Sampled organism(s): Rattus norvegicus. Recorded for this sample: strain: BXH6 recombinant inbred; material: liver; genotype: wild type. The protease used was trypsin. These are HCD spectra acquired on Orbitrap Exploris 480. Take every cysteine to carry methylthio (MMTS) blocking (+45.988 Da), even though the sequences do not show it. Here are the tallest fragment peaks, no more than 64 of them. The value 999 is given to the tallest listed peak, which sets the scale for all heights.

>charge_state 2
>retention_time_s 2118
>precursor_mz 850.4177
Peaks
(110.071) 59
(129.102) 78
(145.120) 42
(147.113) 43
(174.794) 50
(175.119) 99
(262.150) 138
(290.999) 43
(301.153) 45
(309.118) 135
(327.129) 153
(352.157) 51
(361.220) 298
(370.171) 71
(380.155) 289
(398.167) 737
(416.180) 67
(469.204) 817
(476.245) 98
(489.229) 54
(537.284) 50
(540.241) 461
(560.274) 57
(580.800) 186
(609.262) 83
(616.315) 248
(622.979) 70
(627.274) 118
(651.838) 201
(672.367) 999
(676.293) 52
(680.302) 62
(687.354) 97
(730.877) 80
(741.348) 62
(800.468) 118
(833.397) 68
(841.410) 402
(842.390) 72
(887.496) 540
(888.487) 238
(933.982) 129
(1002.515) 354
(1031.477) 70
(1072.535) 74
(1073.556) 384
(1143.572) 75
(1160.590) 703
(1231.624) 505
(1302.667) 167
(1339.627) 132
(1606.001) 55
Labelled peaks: 175.119 is y1; 262.150 is y2; 361.220 is y3; 476.245 is y4; 672.367 is y6; 800.468 is y7; 887.496 is y8; 1002.515 is y9; 1073.556 is y10; 537.284 is y10++; 1160.590 is y11; 580.800 is y11++; 1231.624 is y12; 616.315 is y12++; 1302.667 is y13; 651.838 is y13++; 687.354 is y14++; 730.877 is y15++; 327.129 is b3; 398.167 is b4; 469.204 is b5; 540.241 is b6; 627.274 is b7; 1339.627 is b14; 1143.572 is y11-NH3; 309.118 is b3-H2O; 380.155 is b4-H2O; 609.262 is b7-H2O; 680.302 is b8-H2O; 370.171 is a4; 841.410 is precursor-H2O++; 301.153 is internal SAAA
Candidate sequences:
* [Gln->pyro-Glu]-QQSAAASADSKPVDVSR, confident
Modifications: cyclisation to pyroglutamate on the N-terminus
Calculated monoisotopic mass: 1698.8173 Da
Precursor mass error: +2.1 ppm
Backbone bonds with an ion: 14 of 16
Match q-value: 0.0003
From protein: Aminoacyl tRNA synthetase complex-interacting multifunctional protein 1 (Aimp1, Q4G079)
Species: Rattus norvegicus